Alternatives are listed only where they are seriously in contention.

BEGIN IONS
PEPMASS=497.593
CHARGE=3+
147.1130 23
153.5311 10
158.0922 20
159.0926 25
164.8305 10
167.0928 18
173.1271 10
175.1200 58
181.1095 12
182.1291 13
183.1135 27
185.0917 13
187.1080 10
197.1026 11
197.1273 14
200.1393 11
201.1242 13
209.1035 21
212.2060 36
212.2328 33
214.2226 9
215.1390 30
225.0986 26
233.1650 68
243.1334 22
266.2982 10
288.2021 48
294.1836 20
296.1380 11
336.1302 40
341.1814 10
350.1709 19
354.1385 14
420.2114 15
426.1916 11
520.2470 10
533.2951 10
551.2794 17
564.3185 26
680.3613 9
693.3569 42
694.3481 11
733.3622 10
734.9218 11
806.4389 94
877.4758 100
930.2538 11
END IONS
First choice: FIESHALEFELR [0.99]
Molecular formula: C69H103N17O20 | Intensity explained: 60% | Bonds covered: 7 of 11 | Protein match: Transcriptional adapter 2-alpha (TADA2A, O75478) | Species: Homo sapiens
Peak assignments: 158.0922 y1-NH3 | 175.1200 y1 | 181.1095 internal HA-CO | 197.1026 internal SH-CO | 209.1035 internal HA | 215.1390 internal IE-CO | 225.0986 internal SH | 233.1650 a2 | 243.1334 internal IE | 288.2021 y2 | 336.1302 internal ESH-H2O | 354.1385 internal ESH | 551.2794 y9++ | 564.3185 y4 | 693.3569 y5 | 806.4389 y6 | 877.4758 y7

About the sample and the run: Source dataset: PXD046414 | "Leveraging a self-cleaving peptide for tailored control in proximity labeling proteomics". Sample source (organism): Homo sapiens. The protein sample was treated with trypsin for digestion. Analysis was carried out on Q Exactive HF. These are deconvoluted peaks, so an ion of higher charge, the precursor included, can appear at its 1+ m/z.